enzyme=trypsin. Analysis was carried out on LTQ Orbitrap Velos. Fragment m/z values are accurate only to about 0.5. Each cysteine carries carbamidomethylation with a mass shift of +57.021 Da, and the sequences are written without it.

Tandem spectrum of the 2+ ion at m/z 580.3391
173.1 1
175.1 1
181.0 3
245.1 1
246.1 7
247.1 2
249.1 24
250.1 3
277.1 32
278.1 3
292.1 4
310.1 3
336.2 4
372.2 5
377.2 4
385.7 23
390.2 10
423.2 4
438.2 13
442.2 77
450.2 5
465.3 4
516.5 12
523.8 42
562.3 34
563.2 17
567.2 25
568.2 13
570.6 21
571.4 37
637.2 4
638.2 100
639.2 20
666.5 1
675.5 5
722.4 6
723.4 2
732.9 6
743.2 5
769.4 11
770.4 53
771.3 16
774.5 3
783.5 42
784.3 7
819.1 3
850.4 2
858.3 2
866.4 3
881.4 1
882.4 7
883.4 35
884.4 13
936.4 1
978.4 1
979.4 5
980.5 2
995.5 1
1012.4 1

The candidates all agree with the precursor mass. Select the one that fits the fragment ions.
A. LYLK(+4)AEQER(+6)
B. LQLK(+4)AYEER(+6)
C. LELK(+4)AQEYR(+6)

A
The matched b and y ions number 15 for A, 5 for B and 5 for C.

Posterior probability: 99%
Annotation: 181.0 -> y1, 310.1 -> y2, 438.2 -> y3, 567.2 -> y4, 638.2 -> y5, 770.4 -> y6, 385.7 -> y6^2+, 883.4 -> y7, 442.2 -> y7^2+, 523.8 -> y8^2+, 277.1 -> b2, 390.2 -> b3, 722.4 -> b6, 979.4 -> b8, 292.1 -> y2-H2O, 866.4 -> y7-NH3, 372.2 -> b3-H2O, 249.1 -> a2, 571.4 -> p-H2O^2+, 639.2 -> y5 M+1, 723.4 -> b6 M+1, 771.3 -> y6 M+1, 884.4 -> y7 M+1, 980.5 -> b8 M+1